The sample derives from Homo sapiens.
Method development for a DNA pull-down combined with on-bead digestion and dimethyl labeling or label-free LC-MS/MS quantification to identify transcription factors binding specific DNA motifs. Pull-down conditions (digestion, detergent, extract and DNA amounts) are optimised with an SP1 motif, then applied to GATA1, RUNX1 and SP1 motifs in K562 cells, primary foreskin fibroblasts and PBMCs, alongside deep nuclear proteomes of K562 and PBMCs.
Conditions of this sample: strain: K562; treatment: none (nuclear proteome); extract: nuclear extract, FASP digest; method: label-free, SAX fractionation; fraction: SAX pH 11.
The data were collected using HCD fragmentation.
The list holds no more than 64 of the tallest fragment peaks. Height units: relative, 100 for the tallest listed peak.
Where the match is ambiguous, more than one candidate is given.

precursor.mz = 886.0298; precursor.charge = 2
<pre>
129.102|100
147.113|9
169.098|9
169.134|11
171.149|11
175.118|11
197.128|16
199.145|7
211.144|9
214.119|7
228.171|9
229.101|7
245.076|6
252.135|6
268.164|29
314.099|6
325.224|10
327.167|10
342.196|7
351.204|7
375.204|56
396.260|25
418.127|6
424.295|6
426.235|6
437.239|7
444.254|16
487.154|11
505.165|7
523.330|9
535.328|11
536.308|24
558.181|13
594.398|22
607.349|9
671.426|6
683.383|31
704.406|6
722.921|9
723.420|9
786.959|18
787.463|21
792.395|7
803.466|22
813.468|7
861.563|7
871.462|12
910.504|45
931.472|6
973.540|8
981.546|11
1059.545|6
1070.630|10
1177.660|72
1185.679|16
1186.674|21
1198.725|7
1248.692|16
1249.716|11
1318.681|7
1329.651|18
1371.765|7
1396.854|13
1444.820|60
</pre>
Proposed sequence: VVKPVAPVAPPELVPMK
Confidence: high, 99%
Chemical formula: C84H143N19O20S; Theoretical neutral mass: 1770.0477 Da; Mass error: -1.5 ppm; Backbone bonds with an ion: 10 of 16; Source protein: Histone-lysine N-methyltransferase 2D (KMT2D, O14686); Protein's organism: Homo sapiens; Residues the ladder does not order: P7-V8, P11-V14, P15-M16
Assigned peaks: 129.102: y1-H2O; 147.113: y1; 171.149: a2; 199.145: b2; 268.164: PVA internal; 325.224: VKP internal; 375.204: y3; 396.260: KPVA internal; 424.295: b4; 437.239: PPEL internal; 535.328: PVAPVA internal; 536.308: PPELV internal; 594.398: b6; 722.921: y14²⁺; 723.420: y14²⁺ M+1; 786.959: y15²⁺; 787.463: y15²⁺ M+1; 813.468: y7; 861.563: b9; 910.504: y8; 981.546: y9; 1177.660: y11; 1248.692: y12; 1396.854: b14; 1444.820: y14